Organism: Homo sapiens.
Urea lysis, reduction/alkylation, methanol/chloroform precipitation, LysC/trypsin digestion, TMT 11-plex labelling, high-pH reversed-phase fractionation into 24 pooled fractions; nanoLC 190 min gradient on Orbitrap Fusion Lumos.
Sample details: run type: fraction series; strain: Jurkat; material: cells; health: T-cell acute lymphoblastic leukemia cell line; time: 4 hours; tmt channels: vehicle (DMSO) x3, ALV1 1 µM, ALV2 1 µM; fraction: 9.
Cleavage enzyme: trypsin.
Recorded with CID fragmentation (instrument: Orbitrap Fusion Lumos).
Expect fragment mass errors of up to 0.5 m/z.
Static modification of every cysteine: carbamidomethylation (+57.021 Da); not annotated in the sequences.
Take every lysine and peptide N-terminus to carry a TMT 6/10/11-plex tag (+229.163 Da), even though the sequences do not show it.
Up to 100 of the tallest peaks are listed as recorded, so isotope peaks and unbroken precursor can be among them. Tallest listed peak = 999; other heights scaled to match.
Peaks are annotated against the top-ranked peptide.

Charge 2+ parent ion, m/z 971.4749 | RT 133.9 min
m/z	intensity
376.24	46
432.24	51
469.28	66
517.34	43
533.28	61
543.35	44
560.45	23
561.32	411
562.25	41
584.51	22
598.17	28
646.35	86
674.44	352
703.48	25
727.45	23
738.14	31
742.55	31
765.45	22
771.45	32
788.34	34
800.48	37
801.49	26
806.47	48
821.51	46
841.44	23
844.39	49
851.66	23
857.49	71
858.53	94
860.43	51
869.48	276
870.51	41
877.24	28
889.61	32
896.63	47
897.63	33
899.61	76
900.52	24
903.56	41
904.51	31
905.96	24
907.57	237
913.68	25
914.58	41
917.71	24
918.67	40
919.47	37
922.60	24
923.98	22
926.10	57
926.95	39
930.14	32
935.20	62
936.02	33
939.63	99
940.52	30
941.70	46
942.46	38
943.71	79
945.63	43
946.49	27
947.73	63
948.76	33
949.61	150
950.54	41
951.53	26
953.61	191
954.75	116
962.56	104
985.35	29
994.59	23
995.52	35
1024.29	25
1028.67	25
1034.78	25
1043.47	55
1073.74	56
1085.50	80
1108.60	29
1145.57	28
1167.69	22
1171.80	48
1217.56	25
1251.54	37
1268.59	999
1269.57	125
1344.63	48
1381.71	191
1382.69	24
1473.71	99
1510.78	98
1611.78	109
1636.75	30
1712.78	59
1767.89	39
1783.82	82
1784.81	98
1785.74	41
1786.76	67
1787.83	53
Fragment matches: y3 +YMR (469.28), y6 +CVE (857.49), y7 +W (1043.47), y9 +PQ (1268.59), y10 +I (1381.71), y11 +Q(+0.98) (1510.78), y12 +T (1611.78), b2 +TT (432.24), b3 +Q(+0.98) (561.32), b4 +I (674.44), b5 +P (771.45), b6 +Q (899.61), b7 +W (1085.50), b9 +CV (1344.63), b10 +E (1473.71), b11 +Y (1636.75), b12 +M (1767.89), y9-NH3 (1251.54), b3-H2O (543.35), a3 (533.28), a4 (646.35), precursor-H2O^2+ (962.56), b3 isotope (562.25), b6 isotope (900.52), y9 isotope (1269.57), y10 isotope (1382.69)
Candidates:
  TTQ(+0.98)IPQWCVEYMR (0.99)
Calculated mass: 1940.9327 Da
Error: +1.3 ppm
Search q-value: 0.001
From protein: ATP-dependent RNA helicase DHX15 (DHX15, O43143)
Measured neutral mass: 1940.935 Da
Residues the ladder does not order: C8-V9